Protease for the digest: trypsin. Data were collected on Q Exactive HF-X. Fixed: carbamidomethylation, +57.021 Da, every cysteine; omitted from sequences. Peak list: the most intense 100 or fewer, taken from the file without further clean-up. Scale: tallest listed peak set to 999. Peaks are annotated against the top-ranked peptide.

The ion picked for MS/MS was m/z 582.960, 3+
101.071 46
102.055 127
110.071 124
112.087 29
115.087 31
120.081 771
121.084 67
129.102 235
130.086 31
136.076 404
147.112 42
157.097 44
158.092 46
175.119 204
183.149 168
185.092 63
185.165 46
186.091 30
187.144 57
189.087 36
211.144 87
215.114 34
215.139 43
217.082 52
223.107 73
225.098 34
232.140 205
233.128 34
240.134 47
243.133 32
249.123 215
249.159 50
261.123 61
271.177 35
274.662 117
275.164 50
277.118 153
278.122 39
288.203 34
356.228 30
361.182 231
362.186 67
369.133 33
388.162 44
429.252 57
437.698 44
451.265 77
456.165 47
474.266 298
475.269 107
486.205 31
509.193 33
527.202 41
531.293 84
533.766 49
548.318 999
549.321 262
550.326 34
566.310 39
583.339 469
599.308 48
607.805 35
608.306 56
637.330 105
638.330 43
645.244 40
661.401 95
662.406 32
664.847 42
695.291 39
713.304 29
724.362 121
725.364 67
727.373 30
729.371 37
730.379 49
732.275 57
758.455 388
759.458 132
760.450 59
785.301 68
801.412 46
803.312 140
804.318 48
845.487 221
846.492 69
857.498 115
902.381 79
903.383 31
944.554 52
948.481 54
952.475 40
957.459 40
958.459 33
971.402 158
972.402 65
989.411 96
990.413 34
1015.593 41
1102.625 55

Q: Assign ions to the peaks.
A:
y1 +R	175.12
y2 +L	288.20
y3 +Y	451.27
y4 +P	548.32
y4^2	274.66
y5 +L	661.40
y6 +P	758.46
y7 +S	845.49
y8 +V	944.55
y9 +A	1015.59
y10 +S	1102.63
b2 +FE	277.12
b5 +ACH	645.24
b6 +S	732.28
b7 +A	803.31
b8 +V	902.38
b9 +S	989.41
y1-17	158.09
y2-17	271.18
y4-17	531.29
b7-18	785.30
b9-18	971.40
b9-18^2	486.21
a2	249.12
int(SP-28)	157.10
int(PL-28)	183.15
int(SP)	185.09
int(PL)	211.14
int(HS)	225.10
int(PY-28)	233.13
int(PY)	261.12
int(ACH)	369.13
int(ACHS)	456.17
Imm-E	102.06
Imm-H	110.07
Imm-R-17	112.09
Imm-F	120.08
Imm-Y	136.08
Imm-F isotope	121.08
y4^2 isotope	275.16
b2 isotope	278.12
y4 isotope	549.32
y4 2nd isotope	550.33
y5 isotope	662.41
y6 isotope	759.46
b7 isotope	804.32
y7 isotope	846.49
b8 isotope	903.38
b9-18 isotope	972.40
b9 isotope	990.41

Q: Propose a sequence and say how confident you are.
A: FEACHSAVSPLPYLR
Confidence: near certain

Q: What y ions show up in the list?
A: y1, y2, y3, y4, y5, y6, y7, y8, y9 and y10.